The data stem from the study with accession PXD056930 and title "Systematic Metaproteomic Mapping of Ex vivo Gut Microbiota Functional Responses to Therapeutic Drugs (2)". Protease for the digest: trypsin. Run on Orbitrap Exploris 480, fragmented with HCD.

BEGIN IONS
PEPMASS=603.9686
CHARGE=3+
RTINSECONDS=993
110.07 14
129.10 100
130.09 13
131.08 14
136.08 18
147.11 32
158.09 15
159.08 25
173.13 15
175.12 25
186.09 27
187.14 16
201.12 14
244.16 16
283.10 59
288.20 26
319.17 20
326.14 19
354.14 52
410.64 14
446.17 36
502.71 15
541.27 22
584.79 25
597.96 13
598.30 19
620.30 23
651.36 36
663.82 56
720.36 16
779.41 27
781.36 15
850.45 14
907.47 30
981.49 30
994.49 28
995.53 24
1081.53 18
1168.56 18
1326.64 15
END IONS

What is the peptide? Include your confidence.
- QGNAISASSSGAQGFKGSR	99%

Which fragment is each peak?
175.12 is y1, 319.17 is y3, 651.36 is y6, 779.41 is y7, 850.45 is y8, 907.47 is y9, 994.49 is y10, 1081.53 is y11, 541.27 is y11^2, 1168.56 is y12, 584.79 is y12^2, 620.30 is y13^2, 1326.64 is y14, 663.82 is y14^2, 720.36 is y15^2, 186.09 is b2, 283.10 is b3-NH3, 354.14 is b4-NH3, 158.09 is a2, 597.96 is prec-H2O^3, 131.08 is internal SA-CO, 159.08 is internal SA, 173.13 is internal IS-CO, 201.12 is internal IS

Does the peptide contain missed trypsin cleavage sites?
The peptide has 1, after K16.